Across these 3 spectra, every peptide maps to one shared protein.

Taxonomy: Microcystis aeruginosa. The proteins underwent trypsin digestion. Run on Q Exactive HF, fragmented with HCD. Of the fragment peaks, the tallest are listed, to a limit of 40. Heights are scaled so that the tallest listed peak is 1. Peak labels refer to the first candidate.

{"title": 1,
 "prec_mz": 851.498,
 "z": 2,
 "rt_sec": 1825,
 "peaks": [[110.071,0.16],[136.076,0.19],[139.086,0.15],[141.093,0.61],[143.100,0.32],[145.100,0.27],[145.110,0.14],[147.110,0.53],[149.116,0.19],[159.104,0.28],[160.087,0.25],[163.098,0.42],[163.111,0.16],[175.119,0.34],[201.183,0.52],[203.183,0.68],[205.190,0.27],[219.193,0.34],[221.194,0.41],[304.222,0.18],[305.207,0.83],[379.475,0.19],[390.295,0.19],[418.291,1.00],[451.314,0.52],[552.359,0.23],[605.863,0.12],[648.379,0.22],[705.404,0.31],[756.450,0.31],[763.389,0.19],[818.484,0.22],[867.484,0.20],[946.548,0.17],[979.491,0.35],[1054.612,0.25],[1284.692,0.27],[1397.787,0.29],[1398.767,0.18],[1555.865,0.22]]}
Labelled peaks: 418.291 [b1]; 305.207 [intact tag]; 451.314 [y1]; 705.404 [b4]; 756.450 [y4]; 1284.692 [y9]; 1054.612 [y7]; 552.359 [y2]; 648.379 [b3]; 818.484 [b5]; 867.484 [y5-NH3]; 390.295 [a1]; 946.548 [b6]
Sequences that fit: {"[iTRAQ8plex]-LTEGIQGFTK[iTRAQ8plex]": "99%"}

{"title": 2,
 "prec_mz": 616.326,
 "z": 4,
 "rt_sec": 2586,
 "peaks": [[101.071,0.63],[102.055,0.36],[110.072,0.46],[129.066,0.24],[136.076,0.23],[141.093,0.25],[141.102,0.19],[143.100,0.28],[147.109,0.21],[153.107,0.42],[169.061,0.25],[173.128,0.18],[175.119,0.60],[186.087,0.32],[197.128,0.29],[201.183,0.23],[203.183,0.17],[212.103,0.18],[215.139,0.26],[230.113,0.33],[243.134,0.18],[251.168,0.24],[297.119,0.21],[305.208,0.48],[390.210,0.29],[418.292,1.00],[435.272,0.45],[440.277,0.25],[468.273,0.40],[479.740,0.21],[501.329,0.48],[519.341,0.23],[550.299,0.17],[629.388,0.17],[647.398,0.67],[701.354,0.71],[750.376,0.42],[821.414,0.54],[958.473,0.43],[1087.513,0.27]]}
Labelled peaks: 418.292 [b1]; 647.398 [b3]; 101.071 [Imm-Q]; 175.119 [y1]; 821.414 [y7]; 501.329 [b2-H2O]; 110.072 [Imm-H]; 435.272 [y3]; 958.473 [y8]; 750.376 [y6]; 102.055 [Imm-E]; 230.113 [internal TQ]; 186.087 [internal GQ]; 197.128 [internal TL-H2O]; 1087.513 [y9]; 215.139 [internal TL]; 519.341 [b2]; 479.740 [y8++]; 243.134 [internal LE]; 212.103 [internal TQ-H2O]; 629.388 [b3-H2O]; 550.299 [y4]
Sequences that fit: {"[iTRAQ8plex]-LTQLEGQSTLEHAAEDIFR": "99%"}

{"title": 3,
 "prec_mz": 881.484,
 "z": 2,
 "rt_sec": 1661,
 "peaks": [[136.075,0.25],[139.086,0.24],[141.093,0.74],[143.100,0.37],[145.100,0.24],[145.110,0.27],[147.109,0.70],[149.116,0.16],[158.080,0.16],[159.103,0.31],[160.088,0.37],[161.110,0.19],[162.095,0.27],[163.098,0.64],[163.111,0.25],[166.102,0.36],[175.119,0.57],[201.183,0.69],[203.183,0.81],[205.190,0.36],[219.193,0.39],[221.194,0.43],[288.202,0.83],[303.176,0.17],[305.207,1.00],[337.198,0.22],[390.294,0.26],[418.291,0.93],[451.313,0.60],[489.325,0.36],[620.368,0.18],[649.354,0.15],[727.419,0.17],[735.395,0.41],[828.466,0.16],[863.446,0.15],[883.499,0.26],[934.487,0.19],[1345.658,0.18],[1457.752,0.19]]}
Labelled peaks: 305.207 [intact tag]; 418.291 [b1]; 451.313 [y1]; 735.395 [b4]; 489.325 [b2]; 390.294 [a1]; 934.487 [b6]; 620.368 [b3]; 727.419 [y3]; 828.466 [y4]; 863.446 [b5]
Sequences that fit: {"[iTRAQ8plex]-IAMDQATFEK[iTRAQ8plex]": "99%"}

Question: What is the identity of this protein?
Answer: Transaldolase (tal, B0JSK1).

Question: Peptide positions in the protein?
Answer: IAMDQATFEK (279-288), LTEGIQGFTK (300-309), LTQLEGQSTLEHAAEDIFR (322-340).

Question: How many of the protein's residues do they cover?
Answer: 39 of 391 residues; coverage 10%.